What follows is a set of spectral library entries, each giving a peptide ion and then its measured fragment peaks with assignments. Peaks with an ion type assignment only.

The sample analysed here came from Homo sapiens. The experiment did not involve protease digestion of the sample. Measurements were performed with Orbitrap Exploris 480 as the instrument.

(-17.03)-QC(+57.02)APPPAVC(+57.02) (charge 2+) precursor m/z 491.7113
133.043|17(Imm-C(cam)) 179.049|100(y1) 195.113|6(internal-PP) 244.075|10(a2) 272.071|29(b2) 278.117|19(y2) 343.107|24(b3) 363.203|35(internal-APPP) 365.219|8(internal-PPAV) 440.161|15(b4)
446.207|9(y4) 462.273|27(internal-PPPAV) 543.260|34(y5) 640.313|45(y6)
ID confidence: 99%

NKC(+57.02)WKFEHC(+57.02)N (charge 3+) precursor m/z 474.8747
110.071|47(Imm-H) 120.081|56(Imm-F) 133.043|61(Imm-C(cam)) 133.061|53(y1) 226.119|21(b2-NH3) 276.065|18(y2-NH3) 293.092|66(y2) 403.175|18(b3) 430.149|26(y3) 436.859|44(y9³⁺)
469.198|100(prec-NH3³⁺) 557.253|22(b8-NH3²⁺) 559.195|17(y4) 565.765|47(b8²⁺) 582.227|23(y8-NH3²⁺) 590.738|52(y8²⁺) 646.272|25(y9-NH3²⁺) 646.772|26(y9-NH3²⁺ 13C) 654.787|52(y9²⁺) 706.262|56(y5)
834.356|17(y6)
ID confidence: 99%